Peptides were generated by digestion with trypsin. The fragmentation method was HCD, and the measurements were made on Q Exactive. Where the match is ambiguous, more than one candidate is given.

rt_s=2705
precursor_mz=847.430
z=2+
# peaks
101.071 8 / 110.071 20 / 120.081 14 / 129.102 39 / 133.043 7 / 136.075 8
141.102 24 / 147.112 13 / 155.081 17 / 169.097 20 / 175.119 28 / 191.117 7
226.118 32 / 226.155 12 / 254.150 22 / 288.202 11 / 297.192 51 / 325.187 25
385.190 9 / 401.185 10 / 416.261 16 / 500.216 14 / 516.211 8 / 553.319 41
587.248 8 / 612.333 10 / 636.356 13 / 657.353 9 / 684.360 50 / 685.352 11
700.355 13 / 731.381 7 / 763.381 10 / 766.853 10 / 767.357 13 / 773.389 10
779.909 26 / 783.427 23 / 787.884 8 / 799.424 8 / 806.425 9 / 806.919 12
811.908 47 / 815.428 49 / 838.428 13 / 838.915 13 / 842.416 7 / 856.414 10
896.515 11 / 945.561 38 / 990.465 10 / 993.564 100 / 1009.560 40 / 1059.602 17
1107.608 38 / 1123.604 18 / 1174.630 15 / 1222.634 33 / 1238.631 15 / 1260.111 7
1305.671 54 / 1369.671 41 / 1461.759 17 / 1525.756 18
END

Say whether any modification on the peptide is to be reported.
Yes, the peptide is modified: oxidation on M5.

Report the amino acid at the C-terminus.
R (arginine).

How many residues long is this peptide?
Residues: 15.

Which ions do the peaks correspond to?
* 101.071 = Imm-Q
* 110.071 = Imm-H
* 141.102 = a(2)
* 155.081 = internal PG
* 169.097 = b(2)
* 175.119 = y(1)
* 226.118 = b(3)
* 254.150 = internal PGV
* 288.202 = y(2)
* 297.192 = a(4)
* 325.187 = b(4)
* 401.185 = internal PGVM[+15.9949]
* 416.261 = y(3)
* 516.211 = internal PGVM[+15.9949]D
* 553.319 = y(4)
* 587.248 = b(6)
* 684.360 = y(5)
* 731.381 = y(13)-CH4SO 2+
* 763.381 = y(13) 2+
* 779.909 = y(14)-CH4SO 2+
* 783.427 = y(6)
* 811.908 = y(14) 2+
* 815.428 = prec-CH4SO 2+
* 838.428 = prec-H2O 2+
* 838.915 = prec-NH3 2+
* 896.515 = y(7)
* 993.564 = y(8)
* 1107.608 = y(9)
* 1222.634 = y(10)
* 1305.671 = y(11)-CH4SO
* 1369.671 = y(11)
* 1461.759 = y(13)-CH4SO
* 1525.756 = y(13)

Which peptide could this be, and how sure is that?
1) APGVM[+15.9949]DNPLVMHQLR	99%

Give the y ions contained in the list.
y1, y2, y3, y4, y5, y6, y7, y8, y9, y10, y11, y13 and y14.

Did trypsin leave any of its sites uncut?
The peptide contains none.

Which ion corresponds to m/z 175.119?
m/z 175.119 = y(1); the last residue (R), charge 1+.